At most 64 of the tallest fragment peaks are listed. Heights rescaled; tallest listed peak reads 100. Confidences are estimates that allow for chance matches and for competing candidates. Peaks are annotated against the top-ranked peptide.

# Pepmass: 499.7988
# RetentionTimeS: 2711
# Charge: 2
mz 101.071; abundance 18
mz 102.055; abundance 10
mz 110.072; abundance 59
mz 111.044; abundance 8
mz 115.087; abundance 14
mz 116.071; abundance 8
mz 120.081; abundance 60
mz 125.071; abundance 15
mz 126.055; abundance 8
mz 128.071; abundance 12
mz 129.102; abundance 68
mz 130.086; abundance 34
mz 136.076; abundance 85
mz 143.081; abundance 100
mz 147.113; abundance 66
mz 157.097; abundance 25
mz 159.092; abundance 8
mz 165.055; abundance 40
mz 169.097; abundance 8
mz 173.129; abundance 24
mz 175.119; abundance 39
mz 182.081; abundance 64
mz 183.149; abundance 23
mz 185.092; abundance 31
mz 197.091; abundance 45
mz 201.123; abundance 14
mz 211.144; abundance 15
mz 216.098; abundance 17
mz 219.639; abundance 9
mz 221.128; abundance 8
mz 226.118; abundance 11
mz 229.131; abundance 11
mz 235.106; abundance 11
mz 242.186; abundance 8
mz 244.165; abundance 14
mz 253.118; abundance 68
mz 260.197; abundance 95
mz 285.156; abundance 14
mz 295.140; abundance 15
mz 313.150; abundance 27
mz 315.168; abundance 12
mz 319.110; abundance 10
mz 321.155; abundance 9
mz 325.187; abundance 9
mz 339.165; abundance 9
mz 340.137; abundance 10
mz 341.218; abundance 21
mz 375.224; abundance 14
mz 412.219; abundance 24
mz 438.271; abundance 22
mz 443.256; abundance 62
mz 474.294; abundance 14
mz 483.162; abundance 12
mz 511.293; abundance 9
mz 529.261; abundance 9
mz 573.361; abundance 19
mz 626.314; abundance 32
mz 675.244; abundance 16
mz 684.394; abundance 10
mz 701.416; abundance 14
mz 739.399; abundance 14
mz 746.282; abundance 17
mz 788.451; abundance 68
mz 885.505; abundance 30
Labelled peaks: 147.113 -> y1; 260.197 -> y2; 375.224 -> y3; 474.294 -> y4; 573.361 -> y5; 701.416 -> y6; 788.451 -> y7; 885.505 -> y8; 443.256 -> y8²⁺; 211.144 -> b2; 739.399 -> b7; 129.102 -> y1-H2O; 130.086 -> y1-NH3; 242.186 -> y2-H2O; 684.394 -> y6-NH3; 183.149 -> a2; 295.140 -> internal-PSQ-H2O; 313.150 -> internal-PSQ; 315.168 -> internal-SQV; 412.219 -> internal-PSQV; 626.314 -> internal-PSQVVD; 101.071 -> imm. Q
Ranking: {"IPSQVVDLK": "almost certain"}
Modifications: none; Formula: C45H79N11O14; Calculated mass: 997.5808 Da; Matched intensity: 41%; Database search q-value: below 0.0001; Source protein: RE31204p (Dmel\CG30094, Q7JR99); Species: Drosophila melanogaster; Neutral mass: 997.583 Da; Order taken from the database: none

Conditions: Source organism: Drosophila melanogaster. The sample was digested using trypsin. The mass spectrometer used was Q Exactive, with HCD as the fragmentation method.